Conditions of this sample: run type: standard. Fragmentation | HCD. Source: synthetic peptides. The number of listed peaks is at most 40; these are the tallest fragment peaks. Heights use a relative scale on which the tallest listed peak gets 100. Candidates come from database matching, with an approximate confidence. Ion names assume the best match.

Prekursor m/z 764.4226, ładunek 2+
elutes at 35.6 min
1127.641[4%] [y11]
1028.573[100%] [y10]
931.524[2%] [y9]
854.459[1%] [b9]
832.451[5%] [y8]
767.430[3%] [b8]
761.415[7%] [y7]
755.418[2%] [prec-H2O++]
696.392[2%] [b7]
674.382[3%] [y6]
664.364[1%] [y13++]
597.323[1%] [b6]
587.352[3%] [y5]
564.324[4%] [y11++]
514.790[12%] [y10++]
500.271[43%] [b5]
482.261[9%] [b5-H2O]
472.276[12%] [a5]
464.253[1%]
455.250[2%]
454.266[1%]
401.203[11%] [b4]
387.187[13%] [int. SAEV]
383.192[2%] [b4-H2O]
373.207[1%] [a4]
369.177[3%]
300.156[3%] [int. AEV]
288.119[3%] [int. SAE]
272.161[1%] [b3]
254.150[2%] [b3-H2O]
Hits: {"LSAEVPVASSPITTR": "secure, 99%"}
Molecular formula: C66H114N18O23
Precursor error: +0.1 ppm
Neutral mass: 1526.831 Da
Order not fixed by the main ion series: L1-S2, P11-R15